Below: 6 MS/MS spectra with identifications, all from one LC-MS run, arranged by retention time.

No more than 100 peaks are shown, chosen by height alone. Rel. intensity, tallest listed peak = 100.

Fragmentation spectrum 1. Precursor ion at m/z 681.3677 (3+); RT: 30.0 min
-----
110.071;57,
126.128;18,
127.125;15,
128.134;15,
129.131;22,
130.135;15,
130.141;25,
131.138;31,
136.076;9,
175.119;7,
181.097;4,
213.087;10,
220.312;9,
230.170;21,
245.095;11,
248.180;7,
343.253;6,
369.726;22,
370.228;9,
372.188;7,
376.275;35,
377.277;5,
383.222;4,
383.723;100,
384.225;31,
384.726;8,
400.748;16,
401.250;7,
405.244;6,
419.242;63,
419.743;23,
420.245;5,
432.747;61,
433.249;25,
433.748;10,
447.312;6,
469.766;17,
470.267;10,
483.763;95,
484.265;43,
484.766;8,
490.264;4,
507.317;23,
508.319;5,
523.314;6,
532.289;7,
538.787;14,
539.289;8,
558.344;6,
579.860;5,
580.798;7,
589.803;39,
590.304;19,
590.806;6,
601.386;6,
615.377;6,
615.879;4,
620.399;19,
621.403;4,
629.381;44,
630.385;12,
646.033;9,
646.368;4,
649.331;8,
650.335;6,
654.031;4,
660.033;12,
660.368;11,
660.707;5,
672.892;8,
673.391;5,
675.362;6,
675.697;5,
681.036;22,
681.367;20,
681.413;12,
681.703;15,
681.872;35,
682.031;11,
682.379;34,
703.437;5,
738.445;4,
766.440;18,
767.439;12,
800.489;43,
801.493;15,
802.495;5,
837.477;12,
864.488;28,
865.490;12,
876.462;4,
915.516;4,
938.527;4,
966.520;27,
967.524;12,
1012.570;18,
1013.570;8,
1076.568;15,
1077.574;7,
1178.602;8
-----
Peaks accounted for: 376.28 -> y1, 507.32 -> y2, 620.40 -> y3, 864.49 -> y5, 432.75 -> y5++, 490.26 -> y6++, 1076.57 -> y7, 538.79 -> y7++, 343.25 -> b1, 558.34 -> b4, 629.38 -> b5, 766.44 -> b6, 383.72 -> b6++, 837.48 -> b7, 419.24 -> b7++, 966.52 -> b8, 483.76 -> b8++, 532.29 -> b9++, 1178.60 -> b10, 589.80 -> b10++, 703.44 -> y4-CH4SO, 800.49 -> y5-CH4SO, 400.75 -> y5-CH4SO++, 915.52 -> y6-CH4SO, 1012.57 -> y7-CH4SO, 580.80 -> b10-H2O++, 601.39 -> a5, 738.45 -> a6, 938.53 -> a8, 660.03 -> prec-CH4SO+++, 675.36 -> prec-H2O+++, 681.37 -> prec+++, 213.09 -> internal-PD, 245.10 -> internal-PM[+15.9949], 110.07 -> imm. H, 230.17 -> intact tag, 126.13 -> reporter ion, 127.13 -> reporter ion, 128.13 -> reporter ion, 129.13 -> reporter ion, 130.14 -> reporter ion, 130.14 -> reporter ion, 131.14 -> reporter ion, 377.28 -> y1 M+1, 384.23 -> b6++ M+1, 384.73 -> b6++ M+2, 401.25 -> y5-CH4SO++ M+1, 419.74 -> b7++ M+1, 420.25 -> b7++ M+2, 433.25 -> y5++ M+1, 433.75 -> y5++ M+2, 484.27 -> b8++ M+1, 484.77 -> b8++ M+2, 508.32 -> y2 M+1, 539.29 -> y7++ M+1, 590.30 -> b10++ M+1, 590.81 -> b10++ M+2, 621.40 -> y3 M+1, 630.39 -> b5 M+1, 660.37 -> prec-CH4SO+++ M+1, 660.71 -> prec-CH4SO+++ M+2, 675.70 -> prec-H2O+++ M+1, 681.70 -> prec+++ M+1, 682.03 -> prec+++ M+2, 767.44 -> b6 M+1, 801.49 -> y5-CH4SO M+1, 802.50 -> y5-CH4SO M+2, 865.49 -> y5 M+1, 967.52 -> b8 M+1, 1013.57 -> y7-CH4SO M+1, 1077.57 -> y7 M+1
Best hit: [+229.1629]-ITGGAHAEPDPM[+15.9949]LMK[+229.1629], probability 99%
Mass error: +3.5 ppm | Matched intensity: 82%

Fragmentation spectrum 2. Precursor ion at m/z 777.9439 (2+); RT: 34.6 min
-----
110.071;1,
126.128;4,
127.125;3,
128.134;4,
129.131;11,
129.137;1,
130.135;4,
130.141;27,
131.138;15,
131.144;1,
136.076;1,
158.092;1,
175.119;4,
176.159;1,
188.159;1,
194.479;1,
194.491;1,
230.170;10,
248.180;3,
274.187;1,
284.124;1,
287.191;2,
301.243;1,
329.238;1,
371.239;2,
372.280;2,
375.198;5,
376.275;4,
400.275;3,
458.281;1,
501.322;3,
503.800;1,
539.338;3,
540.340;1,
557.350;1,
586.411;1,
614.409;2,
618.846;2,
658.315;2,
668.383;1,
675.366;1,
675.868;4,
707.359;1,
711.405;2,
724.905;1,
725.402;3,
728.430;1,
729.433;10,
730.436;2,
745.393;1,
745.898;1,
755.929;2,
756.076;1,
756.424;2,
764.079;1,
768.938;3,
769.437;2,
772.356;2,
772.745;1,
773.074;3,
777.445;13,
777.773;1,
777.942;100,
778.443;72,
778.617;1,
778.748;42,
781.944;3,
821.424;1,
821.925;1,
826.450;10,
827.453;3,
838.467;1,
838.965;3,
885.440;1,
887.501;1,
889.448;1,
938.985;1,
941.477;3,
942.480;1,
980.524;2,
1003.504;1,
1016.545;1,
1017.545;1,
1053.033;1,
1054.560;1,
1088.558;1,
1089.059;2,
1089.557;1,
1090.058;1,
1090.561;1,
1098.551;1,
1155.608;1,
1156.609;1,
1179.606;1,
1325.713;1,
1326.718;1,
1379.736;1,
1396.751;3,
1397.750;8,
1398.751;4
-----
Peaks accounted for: 376.28 -> y1, 539.34 -> y2, 668.38 -> y3, 826.45 -> y5, 941.48 -> y6, 1054.56 -> y7, 1155.61 -> y8, 287.19 -> b1, 400.28 -> b2, 501.32 -> b3, 614.41 -> b4, 729.43 -> b5, 887.50 -> b7, 1016.55 -> b8, 1179.61 -> b9, 372.28 -> a2, 586.41 -> a4, 768.94 -> prec-H2O++, 777.94 -> prec++, 136.08 -> imm. Y, 230.17 -> intact tag, 126.13 -> reporter ion, 127.13 -> reporter ion, 128.13 -> reporter ion, 129.13 -> reporter ion, 129.14 -> reporter ion, 130.14 -> reporter ion, 130.14 -> reporter ion, 131.14 -> reporter ion, 131.14 -> reporter ion, 540.34 -> y2 M+1, 730.44 -> b5 M+1, 769.44 -> prec-H2O++ M+1, 778.44 -> prec++ M+1, 827.45 -> y5 M+1, 942.48 -> y6 M+1, 1017.55 -> b8 M+1, 1156.61 -> y8 M+1
Best hit: [+229.1629]-GLTLDGTEYK[+229.1629], probability 99%
Mass error: +1.7 ppm | Matched intensity: 68%

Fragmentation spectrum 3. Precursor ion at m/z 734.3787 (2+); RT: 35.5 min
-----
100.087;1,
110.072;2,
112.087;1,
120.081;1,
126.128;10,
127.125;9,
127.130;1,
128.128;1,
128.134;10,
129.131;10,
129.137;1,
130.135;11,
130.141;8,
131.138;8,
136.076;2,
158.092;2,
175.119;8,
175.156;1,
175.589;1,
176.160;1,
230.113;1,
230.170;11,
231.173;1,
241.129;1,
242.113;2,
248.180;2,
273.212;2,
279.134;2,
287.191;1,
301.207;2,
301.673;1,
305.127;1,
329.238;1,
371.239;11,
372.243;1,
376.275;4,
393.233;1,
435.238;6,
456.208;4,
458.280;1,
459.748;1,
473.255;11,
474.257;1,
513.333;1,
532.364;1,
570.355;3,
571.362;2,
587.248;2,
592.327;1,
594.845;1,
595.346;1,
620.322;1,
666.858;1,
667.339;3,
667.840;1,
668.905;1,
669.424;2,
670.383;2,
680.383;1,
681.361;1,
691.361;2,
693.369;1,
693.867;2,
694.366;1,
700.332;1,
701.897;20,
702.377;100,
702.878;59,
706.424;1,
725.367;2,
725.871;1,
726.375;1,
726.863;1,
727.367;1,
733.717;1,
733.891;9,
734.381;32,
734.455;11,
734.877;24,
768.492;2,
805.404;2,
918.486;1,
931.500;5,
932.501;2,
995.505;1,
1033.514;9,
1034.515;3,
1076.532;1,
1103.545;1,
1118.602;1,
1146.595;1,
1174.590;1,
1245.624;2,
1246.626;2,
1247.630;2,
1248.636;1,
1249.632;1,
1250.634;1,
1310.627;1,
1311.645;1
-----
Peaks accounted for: 175.12 -> y1, 435.24 -> y3, 995.51 -> y8, 301.21 -> b1, 473.26 -> b3, 620.32 -> b4, 691.36 -> b5, 805.40 -> b6, 918.49 -> b7, 1033.51 -> b8, 1146.60 -> b9, 158.09 -> y1-NH3, 305.13 -> y2-NH3, 371.24 -> y3-CH4SO, 931.50 -> y8-CH4SO, 1103.55 -> y10-CH4SO, 273.21 -> a1, 592.33 -> a4, 1118.60 -> a9, 702.38 -> prec-CH4SO++, 725.37 -> prec-H2O++, 734.38 -> prec++, 112.09 -> imm. R-NH3, 120.08 -> imm. F, 230.17 -> intact tag, 126.13 -> reporter ion, 127.13 -> reporter ion, 127.13 -> reporter ion, 128.13 -> reporter ion, 128.13 -> reporter ion, 129.13 -> reporter ion, 129.14 -> reporter ion, 130.14 -> reporter ion, 130.14 -> reporter ion, 131.14 -> reporter ion, 231.17 -> intact tag M+1, 372.24 -> y3-CH4SO M+1, 474.26 -> b3 M+1, 702.88 -> prec-CH4SO++ M+1, 725.87 -> prec-H2O++ M+1, 726.38 -> prec-H2O++ M+2, 734.88 -> prec++ M+1, 932.50 -> y8-CH4SO M+1, 1034.52 -> b8 M+1
Best hit: [+229.1629]-AGDFANLDLM[+15.9949]R, probability 99%
Mass error: +2.6 ppm | Matched intensity: 76%

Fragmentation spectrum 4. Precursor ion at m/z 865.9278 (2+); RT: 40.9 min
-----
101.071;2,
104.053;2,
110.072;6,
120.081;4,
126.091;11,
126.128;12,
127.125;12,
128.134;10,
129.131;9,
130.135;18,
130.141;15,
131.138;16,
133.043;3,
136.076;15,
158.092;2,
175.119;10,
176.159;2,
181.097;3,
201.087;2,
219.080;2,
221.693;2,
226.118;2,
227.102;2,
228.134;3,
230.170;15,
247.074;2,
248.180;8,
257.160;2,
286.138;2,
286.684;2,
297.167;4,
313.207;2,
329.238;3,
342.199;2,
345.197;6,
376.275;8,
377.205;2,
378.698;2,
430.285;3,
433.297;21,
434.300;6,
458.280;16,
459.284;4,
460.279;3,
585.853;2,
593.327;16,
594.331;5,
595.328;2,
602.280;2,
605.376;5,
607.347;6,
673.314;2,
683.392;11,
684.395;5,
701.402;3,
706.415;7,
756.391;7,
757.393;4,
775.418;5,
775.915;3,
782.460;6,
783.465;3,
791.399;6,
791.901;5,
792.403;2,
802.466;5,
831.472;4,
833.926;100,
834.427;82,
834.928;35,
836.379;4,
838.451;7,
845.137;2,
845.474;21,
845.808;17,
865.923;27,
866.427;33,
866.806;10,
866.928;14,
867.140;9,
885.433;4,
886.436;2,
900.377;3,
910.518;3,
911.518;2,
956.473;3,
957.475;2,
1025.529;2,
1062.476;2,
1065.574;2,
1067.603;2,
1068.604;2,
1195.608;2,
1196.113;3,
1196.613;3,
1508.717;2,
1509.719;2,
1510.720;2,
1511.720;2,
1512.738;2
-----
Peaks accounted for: 175.12 -> y1, 605.38 -> y5, 831.47 -> y7, 1065.57 -> y9, 377.21 -> b1, 900.38 -> b5, 158.09 -> y1-NH3, 257.16 -> y2-NH3, 602.28 -> b3-CH4SO, 673.31 -> b4-CH4SO, 836.38 -> b5-CH4SO, 1062.48 -> b7-CH4SO, 833.93 -> prec-CH4SO++, 865.92 -> prec++, 104.05 -> imm. M, 120.08 -> imm. F, 133.04 -> imm. C(cam), 136.08 -> imm. Y, 230.17 -> intact tag, 126.13 -> reporter ion, 127.13 -> reporter ion, 128.13 -> reporter ion, 129.13 -> reporter ion, 130.14 -> reporter ion, 130.14 -> reporter ion, 131.14 -> reporter ion, 834.43 -> prec-CH4SO++ M+1, 834.93 -> prec-CH4SO++ M+2, 866.43 -> prec++ M+1, 866.93 -> prec++ M+2
Best hit: [+229.1629]-M[+15.9949]C[+57.0215]EAYPEFLAVR, probability 90%
Mass error: +2.3 ppm | Matched intensity: 57%

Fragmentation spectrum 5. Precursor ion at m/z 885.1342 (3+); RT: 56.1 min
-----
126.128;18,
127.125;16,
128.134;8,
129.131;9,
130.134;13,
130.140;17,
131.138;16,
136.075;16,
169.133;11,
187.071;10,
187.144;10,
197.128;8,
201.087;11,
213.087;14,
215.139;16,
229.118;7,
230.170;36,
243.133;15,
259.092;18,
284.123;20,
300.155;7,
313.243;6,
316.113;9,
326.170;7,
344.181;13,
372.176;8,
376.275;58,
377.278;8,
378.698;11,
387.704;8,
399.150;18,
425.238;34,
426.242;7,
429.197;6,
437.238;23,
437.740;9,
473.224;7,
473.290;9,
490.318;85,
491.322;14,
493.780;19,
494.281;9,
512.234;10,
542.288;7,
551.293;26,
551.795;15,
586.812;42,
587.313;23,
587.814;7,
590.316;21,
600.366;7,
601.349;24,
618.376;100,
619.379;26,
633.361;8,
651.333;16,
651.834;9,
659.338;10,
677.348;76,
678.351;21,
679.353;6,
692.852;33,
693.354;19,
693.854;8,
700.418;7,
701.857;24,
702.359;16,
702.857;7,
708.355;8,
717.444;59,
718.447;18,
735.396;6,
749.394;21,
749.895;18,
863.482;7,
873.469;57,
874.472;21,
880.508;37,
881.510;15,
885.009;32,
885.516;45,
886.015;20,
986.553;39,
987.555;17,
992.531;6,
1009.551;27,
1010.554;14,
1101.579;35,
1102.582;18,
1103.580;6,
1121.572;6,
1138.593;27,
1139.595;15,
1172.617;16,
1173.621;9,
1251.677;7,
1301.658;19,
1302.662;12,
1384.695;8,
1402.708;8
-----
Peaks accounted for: 376.28 -> y1, 490.32 -> y2, 618.38 -> y3, 717.44 -> y4, 880.51 -> y5, 1009.55 -> y6, 1138.59 -> y7, 1251.68 -> y8, 590.32 -> b3, 677.35 -> b4, 873.47 -> b6, 986.55 -> b7, 1101.58 -> b8, 1172.62 -> b9, 1301.66 -> b10, 1402.71 -> b11, 473.29 -> y2-NH3, 600.37 -> y3-H2O, 601.35 -> y3-NH3, 700.42 -> y4-NH3, 863.48 -> y5-NH3, 992.53 -> y6-NH3, 1121.57 -> y7-NH3, 659.34 -> b4-H2O, 1384.70 -> b11-H2O, 169.13 -> internal-PV-CO, 187.07 -> internal-DA, 187.14 -> internal-TL-CO, 197.13 -> internal-PV, 201.09 -> internal-AE, 215.14 -> internal-TL, 229.12 -> internal-LD, 243.13 -> internal-LE, 259.09 -> internal-EE, 300.16 -> internal-LDA, 316.11 -> internal-DAE, 326.17 -> internal-ETL-H2O, 344.18 -> internal-ETL, 372.18 -> internal-LEE, 425.24 -> internal-PVLD, 429.20 -> internal-LDAE, 473.22 -> internal-ETLE, 136.08 -> imm. Y, 230.17 -> intact tag, 126.13 -> reporter ion, 127.13 -> reporter ion, 128.13 -> reporter ion, 129.13 -> reporter ion, 130.13 -> reporter ion, 130.14 -> reporter ion, 131.14 -> reporter ion, 377.28 -> y1 M+1, 426.24 -> internal-PVLD M+1, 491.32 -> y2 M+1, 619.38 -> y3 M+1, 678.35 -> b4 M+1, 679.35 -> b4 M+2, 718.45 -> y4 M+1, 874.47 -> b6 M+1, 881.51 -> y5 M+1, 987.56 -> b7 M+1, 1010.55 -> y6 M+1, 1102.58 -> b8 M+1, 1103.58 -> b8 M+2, 1139.60 -> y7 M+1, 1173.62 -> b9 M+1, 1302.66 -> b10 M+1
Best hit: [+229.1629]-SC[+57.0215]LSPVLDAETLEEYVQNK[+229.1629], probability 99%
Mass error: +3.2 ppm | Matched intensity: 71%

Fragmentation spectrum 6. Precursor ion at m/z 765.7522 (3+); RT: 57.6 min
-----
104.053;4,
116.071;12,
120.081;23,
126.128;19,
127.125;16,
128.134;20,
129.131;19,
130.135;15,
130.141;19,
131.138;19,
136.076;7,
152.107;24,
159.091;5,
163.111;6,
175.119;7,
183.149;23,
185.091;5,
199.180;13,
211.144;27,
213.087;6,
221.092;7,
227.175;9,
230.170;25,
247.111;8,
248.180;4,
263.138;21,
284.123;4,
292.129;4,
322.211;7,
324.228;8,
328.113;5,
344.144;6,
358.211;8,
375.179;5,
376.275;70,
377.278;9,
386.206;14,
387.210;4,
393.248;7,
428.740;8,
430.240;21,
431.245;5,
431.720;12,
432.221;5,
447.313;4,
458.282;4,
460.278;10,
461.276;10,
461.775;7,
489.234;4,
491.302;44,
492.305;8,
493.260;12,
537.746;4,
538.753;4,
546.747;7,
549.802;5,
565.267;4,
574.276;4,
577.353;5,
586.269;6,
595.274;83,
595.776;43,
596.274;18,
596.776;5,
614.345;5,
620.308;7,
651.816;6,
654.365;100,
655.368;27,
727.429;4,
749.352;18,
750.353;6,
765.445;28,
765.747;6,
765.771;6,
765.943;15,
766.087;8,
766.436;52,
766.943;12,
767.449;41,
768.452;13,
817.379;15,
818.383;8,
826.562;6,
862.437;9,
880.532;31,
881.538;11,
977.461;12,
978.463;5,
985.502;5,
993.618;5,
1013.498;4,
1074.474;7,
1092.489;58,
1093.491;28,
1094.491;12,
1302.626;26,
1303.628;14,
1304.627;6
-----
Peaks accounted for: 376.28 -> y1, 491.30 -> y2, 654.37 -> y3, 767.45 -> y4, 880.53 -> y5, 993.62 -> y6, 460.28 -> b2, 620.31 -> b3, 749.35 -> b4, 862.44 -> b5, 977.46 -> b6, 1092.49 -> b7, 1302.63 -> b9, 1074.47 -> b7-H2O, 765.75 -> prec+++, 183.15 -> internal-PL-CO, 185.09 -> internal-DP-CO, 199.18 -> internal-LI-CO, 211.14 -> internal-PL, 213.09 -> internal-DP, 227.18 -> internal-LI, 324.23 -> internal-PLI, 328.11 -> internal-DDP, 344.14 -> internal-LDD, 104.05 -> imm. M, 136.08 -> imm. Y, 230.17 -> intact tag, 126.13 -> reporter ion, 127.13 -> reporter ion, 128.13 -> reporter ion, 129.13 -> reporter ion, 130.14 -> reporter ion, 130.14 -> reporter ion, 131.14 -> reporter ion, 377.28 -> y1 M+1, 492.31 -> y2 M+1, 655.37 -> y3 M+1, 750.35 -> b4 M+1, 766.09 -> prec+++ M+1, 768.45 -> y4 M+1, 881.54 -> y5 M+1, 978.46 -> b6 M+1, 1093.49 -> b7 M+1, 1094.49 -> b7 M+2, 1303.63 -> b9 M+1, 1304.63 -> b9 M+2
Best hit: [+229.1629]-MVC[+57.0215]ELDDPLILIYDK[+229.1629], probability 99%
Mass error: +1.7 ppm | Matched intensity: 58%

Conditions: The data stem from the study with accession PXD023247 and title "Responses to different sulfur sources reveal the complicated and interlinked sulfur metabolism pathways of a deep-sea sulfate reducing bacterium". Sample from Oceanidesulfovibrio marinus. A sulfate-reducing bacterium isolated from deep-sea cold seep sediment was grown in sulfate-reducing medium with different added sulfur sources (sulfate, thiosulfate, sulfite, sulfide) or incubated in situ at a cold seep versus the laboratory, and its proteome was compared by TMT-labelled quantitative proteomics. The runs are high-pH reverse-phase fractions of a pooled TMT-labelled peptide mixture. Recorded for this sample: run type: fraction series; strain: CS1; material: cells. Enzyme used for proteolysis: trypsin. Recorded with HCD fragmentation (instrument: Q Exactive Plus).